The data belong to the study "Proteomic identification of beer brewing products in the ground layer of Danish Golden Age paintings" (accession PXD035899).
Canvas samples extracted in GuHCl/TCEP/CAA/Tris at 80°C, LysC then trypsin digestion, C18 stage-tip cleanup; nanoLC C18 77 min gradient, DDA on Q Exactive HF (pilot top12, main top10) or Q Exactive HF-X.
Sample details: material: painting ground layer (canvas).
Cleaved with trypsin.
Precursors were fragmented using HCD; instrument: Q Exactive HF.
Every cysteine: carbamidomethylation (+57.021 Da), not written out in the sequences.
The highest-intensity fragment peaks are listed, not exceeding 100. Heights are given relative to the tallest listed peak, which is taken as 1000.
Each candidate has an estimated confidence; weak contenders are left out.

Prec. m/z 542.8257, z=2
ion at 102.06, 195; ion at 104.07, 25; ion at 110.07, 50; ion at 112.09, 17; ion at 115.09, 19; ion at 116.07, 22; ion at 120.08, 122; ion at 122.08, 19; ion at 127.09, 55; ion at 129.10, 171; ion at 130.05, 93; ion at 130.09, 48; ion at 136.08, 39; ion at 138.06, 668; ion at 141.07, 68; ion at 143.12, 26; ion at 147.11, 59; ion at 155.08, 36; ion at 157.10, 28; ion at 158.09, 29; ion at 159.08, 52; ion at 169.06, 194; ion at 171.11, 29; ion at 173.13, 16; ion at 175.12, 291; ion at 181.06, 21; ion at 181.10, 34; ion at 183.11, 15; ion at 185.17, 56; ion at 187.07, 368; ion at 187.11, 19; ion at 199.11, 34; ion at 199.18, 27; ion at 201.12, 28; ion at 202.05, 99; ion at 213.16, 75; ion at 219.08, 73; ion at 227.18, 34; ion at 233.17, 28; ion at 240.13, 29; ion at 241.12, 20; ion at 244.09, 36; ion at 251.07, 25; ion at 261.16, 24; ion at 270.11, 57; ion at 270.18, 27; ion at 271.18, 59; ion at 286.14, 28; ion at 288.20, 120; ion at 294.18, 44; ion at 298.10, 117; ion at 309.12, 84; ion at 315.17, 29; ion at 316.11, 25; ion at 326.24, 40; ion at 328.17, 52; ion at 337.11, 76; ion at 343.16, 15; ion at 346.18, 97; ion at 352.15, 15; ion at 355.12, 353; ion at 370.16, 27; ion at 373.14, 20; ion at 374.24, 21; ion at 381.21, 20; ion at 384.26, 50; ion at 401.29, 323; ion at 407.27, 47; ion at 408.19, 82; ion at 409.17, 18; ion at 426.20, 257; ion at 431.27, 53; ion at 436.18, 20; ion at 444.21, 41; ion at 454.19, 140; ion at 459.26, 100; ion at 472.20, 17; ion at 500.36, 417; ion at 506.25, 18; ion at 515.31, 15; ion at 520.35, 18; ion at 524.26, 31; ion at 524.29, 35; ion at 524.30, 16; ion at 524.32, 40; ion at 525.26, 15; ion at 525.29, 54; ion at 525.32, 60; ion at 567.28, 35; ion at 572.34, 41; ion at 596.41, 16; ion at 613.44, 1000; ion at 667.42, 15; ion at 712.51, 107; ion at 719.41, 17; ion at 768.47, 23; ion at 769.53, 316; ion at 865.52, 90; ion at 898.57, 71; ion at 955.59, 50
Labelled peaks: 102.06 = a1, 112.09 = imm(R-NH3), 129.10 = int(GV-CO), 157.10 = int(GV), 158.09 = y1-NH3, 159.08 = a2, 169.06 = b2-H2O, 175.12 = y1, 185.17 = int(VL-CO), 187.07 = b2, 199.18 = int(LL-CO), 213.16 = int(VL), 227.18 = int(LL), 244.09 = int(GEG), 270.18 = int(GVL), 271.18 = y2-NH3, 286.14 = int(EGV), 288.20 = y2, 298.10 = b3-H2O, 316.11 = b3, 326.24 = int(LVL), 343.16 = int(GEGV), 355.12 = b4-H2O, 373.14 = b4, 384.26 = y3-NH3, 401.29 = y3, 444.21 = a5, 454.19 = b5-H2O, 472.20 = b5, 500.36 = y4, 567.28 = b6-H2O, 596.41 = y5-NH3, 613.44 = y5, 712.51 = y6, 769.53 = y7, 898.57 = y8, 955.59 = y9
Interpretation: EGEGVLVLLR
ID confidence: confident, 99%
Close rivals: none
Modifications: none | Elemental formula: C48H85N13O15 | Theoretical neutral mass: 1083.6288 Da | Precursor neutral mass: 1083.637 Da